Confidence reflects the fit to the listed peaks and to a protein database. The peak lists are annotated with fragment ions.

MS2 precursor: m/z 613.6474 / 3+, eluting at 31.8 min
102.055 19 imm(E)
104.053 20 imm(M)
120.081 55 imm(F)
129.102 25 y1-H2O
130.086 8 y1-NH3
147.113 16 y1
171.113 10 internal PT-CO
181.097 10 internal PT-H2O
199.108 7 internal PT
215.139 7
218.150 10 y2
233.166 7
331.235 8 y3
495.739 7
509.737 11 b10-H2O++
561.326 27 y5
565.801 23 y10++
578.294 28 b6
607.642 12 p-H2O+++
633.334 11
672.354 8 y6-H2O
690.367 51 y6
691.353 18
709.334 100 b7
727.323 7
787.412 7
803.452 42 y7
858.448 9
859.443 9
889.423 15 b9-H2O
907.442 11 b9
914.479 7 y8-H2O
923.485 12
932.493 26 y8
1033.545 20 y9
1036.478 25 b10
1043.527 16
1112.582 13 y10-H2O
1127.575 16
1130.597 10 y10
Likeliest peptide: KGTSFGMPTEIETELAK, probability 0.99
Mass error: +3.9 ppm; Share of listed intensity explained: 83%; Protein: Glutamate-1-semialdehyde 2,1-aminomutase (hemL, F0RBQ2); Protein's organism: Cellulophaga lytica; Observed mass: 1837.920 Da; Residues the ladder does not order: K1-G6, T13-E14

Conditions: Species in the dataset: Cellulophaga lytica and Pseudosulfitobacter pseudonitzschiae. Recorded for this sample: material: cells from agar colonies; medium: RMAR agar (1.2% agar). Proteins were cut into peptides with trypsin. These are HCD spectra acquired on Orbitrap Exploris 480.